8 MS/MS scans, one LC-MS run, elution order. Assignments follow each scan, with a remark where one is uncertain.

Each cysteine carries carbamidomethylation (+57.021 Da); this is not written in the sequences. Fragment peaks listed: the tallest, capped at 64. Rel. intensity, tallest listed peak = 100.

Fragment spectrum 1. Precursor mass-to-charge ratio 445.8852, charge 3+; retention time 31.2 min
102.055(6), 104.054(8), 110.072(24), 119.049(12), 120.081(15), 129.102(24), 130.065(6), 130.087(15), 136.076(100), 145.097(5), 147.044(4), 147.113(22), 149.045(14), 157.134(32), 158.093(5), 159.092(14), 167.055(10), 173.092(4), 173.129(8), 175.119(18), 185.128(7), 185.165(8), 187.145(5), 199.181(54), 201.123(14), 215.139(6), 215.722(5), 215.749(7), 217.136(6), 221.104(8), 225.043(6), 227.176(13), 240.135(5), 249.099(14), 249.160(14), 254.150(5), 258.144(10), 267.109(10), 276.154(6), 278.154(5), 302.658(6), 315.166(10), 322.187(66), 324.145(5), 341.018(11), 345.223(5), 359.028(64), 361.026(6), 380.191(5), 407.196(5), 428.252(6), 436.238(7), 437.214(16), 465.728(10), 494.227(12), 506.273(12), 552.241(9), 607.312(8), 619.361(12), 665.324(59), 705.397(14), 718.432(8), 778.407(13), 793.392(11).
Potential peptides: {"YLEHWLSMEK": 0.99}
Explained peaks: 147.113 [y1]; 276.154 [y2]; 407.196 [y3]; 494.227 [y4]; 607.312 [y5]; 793.392 [y6]; 465.728 [y7++]; 129.102 [y1-H2O]; 130.087 [y1-NH3]; 258.144 [y2-H2O]; 249.160 [a2]; 380.191 [int. LEH]; 102.055 [Imm-E]; 104.054 [Imm-M]; 110.072 [Imm-H]; 136.076 [Imm-Y]; 159.092 [Imm-W]

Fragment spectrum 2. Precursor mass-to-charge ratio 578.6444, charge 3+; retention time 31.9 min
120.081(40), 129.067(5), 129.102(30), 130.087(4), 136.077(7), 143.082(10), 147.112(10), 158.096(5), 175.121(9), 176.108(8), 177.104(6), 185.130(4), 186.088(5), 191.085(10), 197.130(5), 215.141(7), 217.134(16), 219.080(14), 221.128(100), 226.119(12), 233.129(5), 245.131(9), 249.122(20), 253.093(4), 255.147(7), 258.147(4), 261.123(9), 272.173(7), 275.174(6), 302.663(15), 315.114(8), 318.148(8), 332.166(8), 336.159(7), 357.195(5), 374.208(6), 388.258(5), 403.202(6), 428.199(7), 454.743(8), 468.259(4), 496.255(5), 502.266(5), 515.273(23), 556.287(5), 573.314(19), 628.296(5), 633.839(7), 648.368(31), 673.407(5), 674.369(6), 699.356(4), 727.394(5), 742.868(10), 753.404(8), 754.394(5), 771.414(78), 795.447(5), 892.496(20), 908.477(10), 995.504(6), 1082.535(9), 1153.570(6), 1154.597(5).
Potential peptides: {"ANKPGCLTPFPYLQK": 0.90}
Organism: Echinococcus multilocularis
Explained peaks: 147.112 [y1]; 275.174 [y2]; 388.258 [y3]; 648.368 [y5]; 795.447 [y6]; 892.496 [y7]; 633.839 [y10++]; 186.088 [b2]; 468.259 [b5]; 628.296 [b6]; 129.102 [y1-H2O]; 130.087 [y1-NH3]; 258.147 [y2-NH3]; 226.119 [b5-NH3++]; 158.096 [a2]; 315.114 [int. PGC]; 374.208 [int. PYL]; 428.199 [int. PGCL]; 502.266 [int. PYLQ]; 120.081 [Imm-F]; 136.077 [Imm-Y]

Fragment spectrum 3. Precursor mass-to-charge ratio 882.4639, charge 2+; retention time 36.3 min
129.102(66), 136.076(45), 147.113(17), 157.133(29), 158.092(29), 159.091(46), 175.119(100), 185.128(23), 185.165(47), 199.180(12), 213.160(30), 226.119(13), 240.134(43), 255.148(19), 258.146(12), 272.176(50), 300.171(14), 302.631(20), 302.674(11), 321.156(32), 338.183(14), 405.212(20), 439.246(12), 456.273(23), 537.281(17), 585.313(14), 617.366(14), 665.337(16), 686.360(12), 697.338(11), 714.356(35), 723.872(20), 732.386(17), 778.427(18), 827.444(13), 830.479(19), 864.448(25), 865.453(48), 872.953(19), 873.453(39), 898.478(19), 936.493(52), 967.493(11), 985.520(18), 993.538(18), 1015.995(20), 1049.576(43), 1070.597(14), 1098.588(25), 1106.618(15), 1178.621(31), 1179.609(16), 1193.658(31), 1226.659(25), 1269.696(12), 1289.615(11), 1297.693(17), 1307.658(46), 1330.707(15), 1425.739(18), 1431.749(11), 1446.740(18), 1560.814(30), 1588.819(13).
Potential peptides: {"WLREELASLQAQYR via the M+1 peak": 0.99}
Organism: Echinococcus multilocularis
Explained peaks: 175.119 [y1]; 338.183 [y2]; 537.281 [y4]; 665.337 [y5]; 778.427 [y6]; 865.453 [y7]; 936.493 [y8]; 1049.576 [y9]; 1178.621 [y10]; 1307.658 [y11]; 732.386 [y12++]; 300.171 [b2]; 456.273 [b3]; 585.313 [b4]; 714.356 [b5]; 827.444 [b6]; 898.478 [b7]; 985.520 [b8]; 1098.588 [b9]; 1226.659 [b10]; 1297.693 [b11]; 1425.739 [b12]; 1588.819 [b13]; 158.092 [y1-NH3]; 321.156 [y2-NH3]; 1446.740 [y12-NH3]; 723.872 [y12-NH3++]; 439.246 [b3-NH3]; 697.338 [b5-NH3]; 967.493 [b8-H2O]; 272.176 [a2]; 686.360 [a5]; 1070.597 [a9]; 1269.696 [a11]; 1560.814 [a13]; 872.953 [parent-H2O++]; 873.453 [parent-NH3++]; 157.133 [int. LA-CO]; 185.128 [int. LA]; 136.076 [Imm-Y]; 159.091 [Imm-W]

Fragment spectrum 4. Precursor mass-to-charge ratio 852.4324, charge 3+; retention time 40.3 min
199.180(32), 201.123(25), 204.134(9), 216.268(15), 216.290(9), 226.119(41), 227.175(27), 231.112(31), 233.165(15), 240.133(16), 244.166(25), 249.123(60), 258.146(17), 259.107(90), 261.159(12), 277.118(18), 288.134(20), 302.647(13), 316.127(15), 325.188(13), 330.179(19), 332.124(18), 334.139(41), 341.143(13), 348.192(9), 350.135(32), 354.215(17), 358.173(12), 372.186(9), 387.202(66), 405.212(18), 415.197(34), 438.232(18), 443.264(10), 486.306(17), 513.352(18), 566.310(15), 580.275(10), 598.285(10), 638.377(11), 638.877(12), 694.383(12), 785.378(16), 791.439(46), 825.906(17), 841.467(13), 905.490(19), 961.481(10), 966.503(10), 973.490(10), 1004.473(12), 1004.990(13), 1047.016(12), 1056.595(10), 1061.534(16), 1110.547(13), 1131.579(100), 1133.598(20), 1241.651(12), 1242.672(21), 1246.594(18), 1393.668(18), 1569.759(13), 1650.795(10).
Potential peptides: {"EFGVLSGNVGSLFDPENPQKYQK via the M+2 peak": 0.80, "EFGVLSGN(deam)VGSLFDPENPQKYQK via the M+1 peak": 0.05}
Organism: Echinococcus multilocularis
Explained peaks (top candidate): 438.232 [y3]; 694.383 [y5]; 791.439 [y6]; 905.490 [y7]; 1131.579 [y9]; 1246.594 [y10]; 1393.668 [y11]; 1650.795 [y14]; 825.906 [y14++]; 1004.473 [y18++]; 1110.547 [y20++]; 277.118 [b2]; 334.139 [b3]; 258.146 [y2-NH3]; 259.107 [b2-H2O]; 316.127 [b3-H2O]; 415.197 [b4-H2O]; 249.123 [a2]; 201.123 [int. LS]; 226.119 [int. PQ]; 233.165 [int. LF-CO]; 261.159 [int. LF]; 330.179 [int. SLF-H2O]; 341.143 [int. PEN]; 348.192 [int. SLF]; 358.173 [int. SGNV]; 372.186 [int. LSGN]; 405.212 [int. GSLF]

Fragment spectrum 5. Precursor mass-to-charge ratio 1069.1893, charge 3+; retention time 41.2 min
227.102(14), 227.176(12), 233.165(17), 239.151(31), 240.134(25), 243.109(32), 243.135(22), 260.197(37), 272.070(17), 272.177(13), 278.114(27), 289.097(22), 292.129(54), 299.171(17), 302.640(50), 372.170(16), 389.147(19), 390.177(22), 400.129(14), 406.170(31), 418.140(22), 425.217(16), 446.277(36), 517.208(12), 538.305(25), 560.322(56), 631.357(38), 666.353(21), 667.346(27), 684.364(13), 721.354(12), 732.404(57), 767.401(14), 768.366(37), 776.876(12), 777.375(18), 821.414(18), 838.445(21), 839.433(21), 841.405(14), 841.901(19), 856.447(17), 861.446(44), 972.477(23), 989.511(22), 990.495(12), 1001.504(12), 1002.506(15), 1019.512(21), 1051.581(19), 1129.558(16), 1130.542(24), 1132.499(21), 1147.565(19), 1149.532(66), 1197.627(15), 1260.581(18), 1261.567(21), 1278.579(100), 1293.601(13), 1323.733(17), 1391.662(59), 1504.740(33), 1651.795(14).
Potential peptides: {"QKGQLETAYQYNQFLIECQETANWIK via the M+2 peak": 0.98}
Organism: Echinococcus multilocularis
Explained peaks: 260.197 [y2]; 446.277 [y3]; 560.322 [y4]; 631.357 [y5]; 732.404 [y6]; 861.446 [y7]; 989.511 [y8]; 1149.532 [y9]; 1278.579 [y10]; 1391.662 [y11]; 1504.740 [y12]; 1651.795 [y13]; 1260.581 [y20++]; 684.364 [b6]; 856.447 [b8]; 1019.512 [b9]; 1147.565 [b10]; 776.876 [b13++]; 972.477 [y8-NH3]; 1132.499 [y9-NH3]; 1261.567 [y10-NH3]; 239.151 [b2-H2O]; 240.134 [b2-NH3]; 425.217 [b4-NH3]; 538.305 [b5-NH3]; 666.353 [b6-H2O]; 667.346 [b6-NH3]; 767.401 [b7-H2O]; 838.445 [b8-H2O]; 839.433 [b8-NH3]; 1001.504 [b9-H2O]; 1002.506 [b9-NH3]; 1129.558 [b10-H2O]; 1130.542 [b10-NH3]; 1293.601 [b11-NH3]; 768.366 [b13-NH3++]; 841.405 [b14-H2O++]; 841.901 [b14-NH3++]; 227.176 [int. LI]; 243.109 [int. NQ]; 243.135 [int. LE]; 278.114 [int. YN]; 289.097 [int. CQ]; 292.129 [int. YQ]; 299.171 [int. GQL]; 390.177 [int. NQF]; 400.129 [int. ECQ-H2O]; 406.170 [int. QYN]; 418.140 [int. ECQ]; 777.375 [b13++ M+1]

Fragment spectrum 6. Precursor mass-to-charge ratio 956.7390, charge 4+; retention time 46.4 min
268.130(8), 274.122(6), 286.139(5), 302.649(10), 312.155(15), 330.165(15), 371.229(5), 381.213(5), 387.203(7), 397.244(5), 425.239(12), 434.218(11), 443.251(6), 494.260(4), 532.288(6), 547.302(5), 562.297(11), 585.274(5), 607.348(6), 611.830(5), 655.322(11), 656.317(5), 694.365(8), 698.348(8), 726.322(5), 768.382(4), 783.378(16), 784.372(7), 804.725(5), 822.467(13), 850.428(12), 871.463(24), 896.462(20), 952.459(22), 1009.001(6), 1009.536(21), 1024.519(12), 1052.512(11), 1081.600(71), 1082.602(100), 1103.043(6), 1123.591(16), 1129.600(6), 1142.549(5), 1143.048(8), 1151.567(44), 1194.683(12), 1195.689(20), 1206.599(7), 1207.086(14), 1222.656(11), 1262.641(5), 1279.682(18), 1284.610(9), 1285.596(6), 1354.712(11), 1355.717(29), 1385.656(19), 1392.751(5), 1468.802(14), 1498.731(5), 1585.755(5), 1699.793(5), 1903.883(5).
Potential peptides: {"FQEHLQLLNVGIQPTSIGFNSLTMESDKFICVR via the M+2 peak": 0.95}
Organism: Echinococcus multilocularis
Explained peaks: 434.218 [y3]; 547.302 [y4]; 694.365 [y5]; 822.467 [y6]; 1024.519 [y8]; 1284.610 [y10]; 1385.656 [y11]; 1498.731 [y12]; 1585.755 [y13]; 1699.793 [y14]; 1903.883 [y16]; 952.459 [y16++]; 1009.001 [y17++]; 1052.512 [y18++]; 1103.043 [y19++]; 1151.567 [y20++]; 655.322 [b5]; 783.378 [b6]; 896.462 [b7]; 1009.536 [b8]; 1123.591 [b9]; 562.297 [b9++]; 1222.656 [b10]; 611.830 [b10++]; 1279.682 [b11]; 1392.751 [b12]; 784.372 [y13-H2O++]; 1142.549 [y20-H2O++]; 1143.048 [y20-NH3++]; 1206.599 [y21-H2O++]; 1207.086 [y21-NH3++]; 1262.641 [b11-NH3]; 268.130 [int. PTS-H2O]; 274.122 [int. IC]; 286.139 [int. PTS]

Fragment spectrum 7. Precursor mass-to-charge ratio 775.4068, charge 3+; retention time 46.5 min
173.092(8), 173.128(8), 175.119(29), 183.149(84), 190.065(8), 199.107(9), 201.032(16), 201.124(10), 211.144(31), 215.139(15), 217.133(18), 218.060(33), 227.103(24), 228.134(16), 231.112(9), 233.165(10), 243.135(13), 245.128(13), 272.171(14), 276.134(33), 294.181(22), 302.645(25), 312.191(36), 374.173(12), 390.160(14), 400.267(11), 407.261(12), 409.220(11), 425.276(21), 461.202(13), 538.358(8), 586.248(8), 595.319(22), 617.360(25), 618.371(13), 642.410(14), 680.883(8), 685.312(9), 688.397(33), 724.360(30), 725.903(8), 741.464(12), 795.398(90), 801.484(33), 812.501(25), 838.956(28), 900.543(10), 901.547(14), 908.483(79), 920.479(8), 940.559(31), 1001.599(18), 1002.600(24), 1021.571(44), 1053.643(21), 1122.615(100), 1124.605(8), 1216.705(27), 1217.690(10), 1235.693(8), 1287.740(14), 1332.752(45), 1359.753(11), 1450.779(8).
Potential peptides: {"AEPFEFIEPTLKLEFAEGVR via the M+2 peak": 0.40, "other": 0.60}
Explained peaks: 175.119 [y1]; 920.479 [y8]; 1359.753 [y12]; 173.092 [a2]

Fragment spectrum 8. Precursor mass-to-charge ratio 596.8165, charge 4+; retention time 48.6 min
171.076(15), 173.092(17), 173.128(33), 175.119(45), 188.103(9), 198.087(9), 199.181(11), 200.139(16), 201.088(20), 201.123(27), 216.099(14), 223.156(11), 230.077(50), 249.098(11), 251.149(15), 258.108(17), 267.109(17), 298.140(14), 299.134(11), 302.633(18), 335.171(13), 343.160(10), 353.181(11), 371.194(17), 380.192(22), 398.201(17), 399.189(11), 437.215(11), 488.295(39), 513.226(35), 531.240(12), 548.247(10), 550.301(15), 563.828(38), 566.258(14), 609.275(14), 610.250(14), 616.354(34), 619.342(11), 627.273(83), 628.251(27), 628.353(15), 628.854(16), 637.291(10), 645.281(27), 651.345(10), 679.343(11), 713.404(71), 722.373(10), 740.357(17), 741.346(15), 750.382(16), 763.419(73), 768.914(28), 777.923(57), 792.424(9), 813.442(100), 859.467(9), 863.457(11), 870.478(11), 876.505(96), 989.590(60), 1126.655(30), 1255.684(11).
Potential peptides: {"QSTVDNIAEGIEHLLFQGQKR via the M+1 peak": 0.99}
Organism: Echinococcus multilocularis
Explained peaks: 175.119 [y1]; 488.295 [y4]; 616.354 [y5]; 763.419 [y6]; 876.505 [y7]; 989.590 [y8]; 1126.655 [y9]; 563.828 [y9++]; 1255.684 [y10]; 628.353 [y10++]; 713.404 [y12++]; 777.923 [y13++]; 813.442 [y14++]; 216.099 [b2]; 531.240 [b5]; 645.281 [b6]; 619.342 [y10-H2O++]; 768.914 [y13-H2O++]; 198.087 [b2-H2O]; 299.134 [b3-H2O]; 398.201 [b4-H2O]; 399.189 [b4-NH3]; 513.226 [b5-H2O]; 627.273 [b6-H2O]; 628.251 [b6-NH3]; 740.357 [b7-H2O]; 741.346 [b7-NH3]; 188.103 [a2]; 173.092 [int. AE-CO]; 173.128 [int. TV-CO]; 201.088 [int. AE]; 201.123 [int. TV]; 223.156 [int. HL-CO]; 230.077 [int. DN]; 249.098 [int. EH-H2O]; 251.149 [int. HL]; 258.108 [int. AEG]; 267.109 [int. EH]; 343.160 [int. DNI]; 371.194 [int. IAEG]; 380.192 [int. IEH]; 437.215 [int. GIEH]; 628.854 [y10++ M+1]

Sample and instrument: Organism(s): Echinococcus multilocularis. Recorded for this sample: material: metacestode vesicle tissue; method: nanoLC C18, Q Exactive, data-dependent label-free. Proteolysis was carried out with trypsin. Spectra were acquired by HCD fragmentation.